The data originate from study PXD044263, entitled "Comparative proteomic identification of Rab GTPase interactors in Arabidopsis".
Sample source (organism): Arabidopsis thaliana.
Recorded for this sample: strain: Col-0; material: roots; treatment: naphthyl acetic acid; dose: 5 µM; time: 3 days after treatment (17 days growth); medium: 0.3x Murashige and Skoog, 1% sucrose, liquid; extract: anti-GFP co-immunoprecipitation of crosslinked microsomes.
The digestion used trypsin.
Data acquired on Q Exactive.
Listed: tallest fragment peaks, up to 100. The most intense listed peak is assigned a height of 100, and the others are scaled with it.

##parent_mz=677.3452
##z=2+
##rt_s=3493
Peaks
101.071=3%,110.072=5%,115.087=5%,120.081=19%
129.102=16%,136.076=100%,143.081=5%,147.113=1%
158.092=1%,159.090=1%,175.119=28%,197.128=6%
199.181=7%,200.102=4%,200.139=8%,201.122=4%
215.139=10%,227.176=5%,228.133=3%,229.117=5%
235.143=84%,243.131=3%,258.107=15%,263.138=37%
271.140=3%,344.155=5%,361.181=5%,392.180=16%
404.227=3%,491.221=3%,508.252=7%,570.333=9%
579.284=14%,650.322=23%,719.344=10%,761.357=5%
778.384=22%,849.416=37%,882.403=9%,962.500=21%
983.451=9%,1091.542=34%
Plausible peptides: {"YVELAQAAFGER": "99%"}
Modified residues: none
Molecular formula: C61H92N16O19
Monoisotopic mass: 1352.6725 Da
Backbone bonds with an ion: 9 of 11
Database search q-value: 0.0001
Order not fixed by the main ion series: Y1-V2, G10-E11
Peak labels:
175.12 y1
361.18 y3
508.25 y4
579.28 y5
650.32 y6
778.38 y7
849.42 y8
962.50 y9
1091.54 y10
263.14 b2
392.18 b3
158.09 y1-NH3
344.16 y3-NH3
491.22 y4-NH3
761.36 y7-NH3
235.14 a2
115.09 internal AA-CO
143.08 internal AA
200.10 internal AQ
201.12 internal VE-CO
215.14 internal EL-CO
229.12 internal VE
243.13 internal EL
271.14 internal AQA
101.07 Imm-Q
120.08 Imm-F
136.08 Imm-Y